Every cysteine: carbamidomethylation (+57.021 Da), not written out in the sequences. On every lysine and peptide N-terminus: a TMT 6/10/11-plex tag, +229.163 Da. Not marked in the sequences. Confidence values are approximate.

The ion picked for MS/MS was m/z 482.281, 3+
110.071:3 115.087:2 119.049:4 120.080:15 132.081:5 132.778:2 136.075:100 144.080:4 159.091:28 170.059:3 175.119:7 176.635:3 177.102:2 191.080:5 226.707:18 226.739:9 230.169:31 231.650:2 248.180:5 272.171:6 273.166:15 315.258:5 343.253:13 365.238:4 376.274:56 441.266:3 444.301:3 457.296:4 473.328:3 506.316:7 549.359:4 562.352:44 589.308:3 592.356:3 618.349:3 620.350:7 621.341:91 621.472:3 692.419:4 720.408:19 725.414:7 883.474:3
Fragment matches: imm. Y (136.075) | imm. W (159.091) | tag ion (230.169) | y2-NH3(2+) (273.166) | a1 (315.258) | b1 (343.253) | y1 (376.274) | b2 (506.316) | y2 (562.352) | b3 (621.341) | a4 (692.419) | b4 (720.408) | y3 (725.414) | b5 (883.474)
Candidates, best first:
1) LYDVYWK: 90%
Modified residues: only the fixed ones
Elemental formula: C66[13C]8H107N11[15N]2O16
Calculated mass: 1443.8168 Da
Share of listed intensity explained: 76%
Bond coverage: 6 of 6
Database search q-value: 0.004
Protein match: Inositol-tetrakisphosphate 1-kinase 1 (ITPK1, Q9SBA5)
Organism: Arabidopsis thaliana
Precursor neutral mass: 1443.821 Da
Residues the ladder does not order: none

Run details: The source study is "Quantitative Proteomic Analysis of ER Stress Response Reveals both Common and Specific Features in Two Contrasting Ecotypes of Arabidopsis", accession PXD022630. Sampled organism(s): Arabidopsis thaliana. Experimental condition: material: whole seedlings. Enzymatic digestion was performed using trypsin. Measured on Q Exactive (HCD).